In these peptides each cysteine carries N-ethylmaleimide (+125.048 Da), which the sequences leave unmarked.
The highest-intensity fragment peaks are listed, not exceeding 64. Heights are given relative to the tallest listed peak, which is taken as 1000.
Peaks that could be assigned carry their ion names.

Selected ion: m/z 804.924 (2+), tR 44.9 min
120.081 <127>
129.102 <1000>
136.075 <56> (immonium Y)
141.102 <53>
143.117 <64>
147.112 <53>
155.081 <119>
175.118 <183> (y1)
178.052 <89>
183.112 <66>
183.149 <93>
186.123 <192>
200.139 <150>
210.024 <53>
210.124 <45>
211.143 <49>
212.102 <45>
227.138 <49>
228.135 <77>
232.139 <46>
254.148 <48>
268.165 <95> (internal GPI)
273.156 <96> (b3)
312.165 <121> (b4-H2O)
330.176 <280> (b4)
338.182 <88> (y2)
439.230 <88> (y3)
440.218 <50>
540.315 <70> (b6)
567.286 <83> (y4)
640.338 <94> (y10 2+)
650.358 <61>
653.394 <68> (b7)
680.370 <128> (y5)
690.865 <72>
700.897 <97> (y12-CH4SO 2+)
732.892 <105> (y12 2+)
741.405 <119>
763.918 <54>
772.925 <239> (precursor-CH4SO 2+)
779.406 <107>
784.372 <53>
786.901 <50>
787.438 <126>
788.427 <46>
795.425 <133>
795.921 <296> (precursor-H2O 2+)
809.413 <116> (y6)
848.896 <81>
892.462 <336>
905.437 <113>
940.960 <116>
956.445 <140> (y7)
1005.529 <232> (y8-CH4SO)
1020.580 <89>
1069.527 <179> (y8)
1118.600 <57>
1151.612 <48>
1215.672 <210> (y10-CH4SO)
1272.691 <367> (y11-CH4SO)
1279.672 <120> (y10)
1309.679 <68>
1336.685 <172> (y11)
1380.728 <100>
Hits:
- SGKGPILM(+15.99)ELQTYR, 0.99
Modifications: oxidation on M8 | Elemental formula: C70H117N19O22S | Monoisotopic mass: 1607.8341 Da | Bonds covered: 11 of 13 | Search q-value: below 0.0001 | Stretches of unproven order: S1-G2, P5-I6
Further peaks fit a co-eluting peptide: QVAGTMKLELAQYR/2 at m/z 804.43, with b2 228.135, y5 650.358, y6 779.406, y8 1020.580, y12 1380.728

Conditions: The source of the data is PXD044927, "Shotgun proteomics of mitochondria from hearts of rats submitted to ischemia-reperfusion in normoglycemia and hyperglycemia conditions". In terms of species, the sample is from Rattus norvegicus. Mitochondria isolated from perfused hearts; proteins briefly run into SDS-PAGE, single band excised, trypsin digested; label-free LC-MS/MS on Q Exactive HF. Sample details: material: cardiac mitochondria; treatment: ex vivo ischemia-reperfusion; medium: hyperglycemic Krebs-Henseleit buffer. Digestion: trypsin. The spectra were recorded on Q Exactive HF.